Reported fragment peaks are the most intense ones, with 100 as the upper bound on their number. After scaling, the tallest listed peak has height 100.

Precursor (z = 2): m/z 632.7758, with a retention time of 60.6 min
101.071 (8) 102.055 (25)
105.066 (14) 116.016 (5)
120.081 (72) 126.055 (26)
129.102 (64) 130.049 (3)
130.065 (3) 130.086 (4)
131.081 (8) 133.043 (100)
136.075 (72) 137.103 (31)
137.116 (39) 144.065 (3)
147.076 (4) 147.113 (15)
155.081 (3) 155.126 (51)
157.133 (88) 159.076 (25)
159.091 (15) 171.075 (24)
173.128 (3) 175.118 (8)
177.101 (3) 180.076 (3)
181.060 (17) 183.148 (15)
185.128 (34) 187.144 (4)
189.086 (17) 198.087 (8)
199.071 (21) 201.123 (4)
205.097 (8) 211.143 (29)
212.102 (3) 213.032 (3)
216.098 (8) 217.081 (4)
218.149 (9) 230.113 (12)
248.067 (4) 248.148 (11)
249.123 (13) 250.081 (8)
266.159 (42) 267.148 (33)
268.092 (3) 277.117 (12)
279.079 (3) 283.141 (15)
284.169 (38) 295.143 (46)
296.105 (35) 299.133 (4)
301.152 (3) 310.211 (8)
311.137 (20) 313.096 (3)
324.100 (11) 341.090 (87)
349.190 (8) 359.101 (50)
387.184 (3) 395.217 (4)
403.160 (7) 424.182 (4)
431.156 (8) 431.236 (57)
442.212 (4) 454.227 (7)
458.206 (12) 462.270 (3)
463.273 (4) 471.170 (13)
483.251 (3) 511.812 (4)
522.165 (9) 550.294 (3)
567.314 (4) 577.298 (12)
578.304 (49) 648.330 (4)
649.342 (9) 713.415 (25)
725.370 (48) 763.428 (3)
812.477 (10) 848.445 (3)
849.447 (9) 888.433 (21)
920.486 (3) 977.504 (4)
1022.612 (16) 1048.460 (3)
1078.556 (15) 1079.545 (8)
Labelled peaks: 102.055 -> a1; 120.081 -> imm F; 133.043 -> imm C(cam); 136.075 -> imm Y; 137.116 -> y1-H2O; 155.126 -> y1; 189.086 -> a2; 199.071 -> b2-H2O; 217.081 -> b2; 266.159 -> y2-H2O; 284.169 -> y2; 359.101 -> b3-H2O; 424.182 -> FFE internal; 431.236 -> y3; 442.212 -> FFF internal; 458.206 -> YFF internal; 471.170 -> C(+57.02)YF internal; 522.165 -> b4-H2O; 578.304 -> y4; 725.370 -> y5; 888.433 -> y6; 1048.460 -> y7
Suggested sequence: ESC(+57.02)YFFFEK(+8.01) (99%)
PTMs: carbamidomethylation on C3 and a heavy SILAC label on K9
Calculated monoisotopic mass: 1263.5362 Da
Backbone bonds with an ion: 7 of 8
From protein: DNA repair protein XRCC4 (XRCC4, Q13426)
Location: 91-99
Organism: Homo sapiens
Measured neutral mass: 1263.537 Da

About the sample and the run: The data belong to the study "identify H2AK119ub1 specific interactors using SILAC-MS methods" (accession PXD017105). The sample comes from Homo sapiens. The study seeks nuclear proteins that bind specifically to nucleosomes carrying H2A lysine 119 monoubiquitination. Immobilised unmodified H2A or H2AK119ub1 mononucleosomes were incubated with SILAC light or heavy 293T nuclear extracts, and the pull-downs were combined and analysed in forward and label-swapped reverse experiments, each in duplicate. Enzyme used for proteolysis: trypsin. Recorded with HCD fragmentation (instrument: Q Exactive).